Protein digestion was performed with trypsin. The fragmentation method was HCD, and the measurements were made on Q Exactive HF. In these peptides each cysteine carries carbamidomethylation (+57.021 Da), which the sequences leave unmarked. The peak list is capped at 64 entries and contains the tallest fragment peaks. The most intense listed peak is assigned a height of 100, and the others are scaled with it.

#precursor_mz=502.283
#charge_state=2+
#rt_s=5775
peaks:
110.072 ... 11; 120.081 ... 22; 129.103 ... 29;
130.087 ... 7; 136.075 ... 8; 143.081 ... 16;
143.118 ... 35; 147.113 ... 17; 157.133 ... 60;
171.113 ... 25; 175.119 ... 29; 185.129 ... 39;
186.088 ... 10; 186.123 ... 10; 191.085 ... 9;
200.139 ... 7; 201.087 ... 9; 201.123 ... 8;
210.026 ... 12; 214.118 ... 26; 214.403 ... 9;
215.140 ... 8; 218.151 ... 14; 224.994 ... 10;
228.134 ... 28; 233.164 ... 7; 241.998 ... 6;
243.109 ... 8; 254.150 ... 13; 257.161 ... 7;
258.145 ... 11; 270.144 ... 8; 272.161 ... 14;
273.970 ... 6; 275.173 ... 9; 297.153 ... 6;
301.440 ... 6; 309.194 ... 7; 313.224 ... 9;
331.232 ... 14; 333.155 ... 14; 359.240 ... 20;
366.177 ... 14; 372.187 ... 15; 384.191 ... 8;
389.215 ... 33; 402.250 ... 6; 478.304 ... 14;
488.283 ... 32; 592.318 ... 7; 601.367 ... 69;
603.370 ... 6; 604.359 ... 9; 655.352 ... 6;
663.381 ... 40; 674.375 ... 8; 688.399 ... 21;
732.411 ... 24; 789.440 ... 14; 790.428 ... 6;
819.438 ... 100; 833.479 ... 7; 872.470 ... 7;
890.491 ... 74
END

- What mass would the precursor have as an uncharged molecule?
  (m/z − 1.00728) × 2 = 1002.551 Da.

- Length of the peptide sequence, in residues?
  Length: 9 residues.

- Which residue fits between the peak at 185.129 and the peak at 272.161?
  The peaks are 87.032 apart, matching serine (S) with residue mass 87.032.

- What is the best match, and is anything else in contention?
  LASMLEALR
Posterior probability: 0.99
Other contenders: nothing close

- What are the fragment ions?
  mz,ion
175.119,y1
359.240,y3
488.283,y4
601.367,y5
732.411,y6
819.438,y7
185.129,b2
272.161,b3
872.470,y8-H2O
254.150,b3-H2O
157.133,a2
201.087,int(EA)